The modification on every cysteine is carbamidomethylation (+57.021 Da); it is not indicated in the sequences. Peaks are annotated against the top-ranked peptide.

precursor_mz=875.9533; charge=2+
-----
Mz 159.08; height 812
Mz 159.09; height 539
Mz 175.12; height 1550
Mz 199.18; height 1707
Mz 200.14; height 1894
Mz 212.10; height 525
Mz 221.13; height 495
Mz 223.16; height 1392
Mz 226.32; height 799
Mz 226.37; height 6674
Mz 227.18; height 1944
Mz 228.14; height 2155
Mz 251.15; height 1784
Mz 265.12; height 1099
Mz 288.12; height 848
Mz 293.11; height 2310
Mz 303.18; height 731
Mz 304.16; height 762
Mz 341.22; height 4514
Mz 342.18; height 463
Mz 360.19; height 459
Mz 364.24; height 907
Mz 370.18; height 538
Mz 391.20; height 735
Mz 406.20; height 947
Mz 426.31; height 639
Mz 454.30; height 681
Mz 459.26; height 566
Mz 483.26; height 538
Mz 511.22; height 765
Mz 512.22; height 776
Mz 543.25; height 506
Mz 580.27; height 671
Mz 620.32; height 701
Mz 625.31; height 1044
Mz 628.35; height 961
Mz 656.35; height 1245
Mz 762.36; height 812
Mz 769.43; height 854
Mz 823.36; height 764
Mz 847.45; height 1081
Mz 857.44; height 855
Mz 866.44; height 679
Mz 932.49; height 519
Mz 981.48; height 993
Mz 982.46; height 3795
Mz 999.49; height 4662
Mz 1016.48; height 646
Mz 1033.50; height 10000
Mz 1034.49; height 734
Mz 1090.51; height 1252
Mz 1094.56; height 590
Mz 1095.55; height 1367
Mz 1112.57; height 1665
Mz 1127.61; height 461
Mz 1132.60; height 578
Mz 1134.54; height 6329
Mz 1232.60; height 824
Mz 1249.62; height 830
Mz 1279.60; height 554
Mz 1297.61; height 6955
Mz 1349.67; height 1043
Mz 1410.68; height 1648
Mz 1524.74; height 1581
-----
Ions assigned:
- y8, 1033.50
- y10, 1297.61
- y9, 1134.54
- b3, 341.22
- internal LN, 228.14
- b2, 227.18
- internal LN-CO, 200.14
- a2, 199.18
- y11, 1410.68
- y12, 1524.74
- y1, 175.12
- internal YT, 265.12
- y6, 823.36
- y2, 304.16
- internal NLY, 391.20
- b4, 454.30
- y4, 580.27
- y8-NH3, 1016.48
- a4, 426.31
- y10-H2O, 1279.60
Match: ILNLYTPLNEFEER 99%
Molecular formula: C80H123N19O25
Calculated mass: 1749.8938 Da
Error: -1.0 ppm
Backbone bonds with an ion: 9 of 13
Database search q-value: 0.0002
Protein: Unconventional myosin-Vb (MYO5B, Q9ULV0)

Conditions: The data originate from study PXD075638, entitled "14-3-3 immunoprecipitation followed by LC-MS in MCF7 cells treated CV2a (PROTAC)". The sample was obtained from Homo sapiens. The sample: strain: MCF7; material: cells; extract: pan-14-3-3 immunoprecipitation. The peptides come from proteins digested with trypsin. Instrument: Orbitrap Exploris 480, HCD.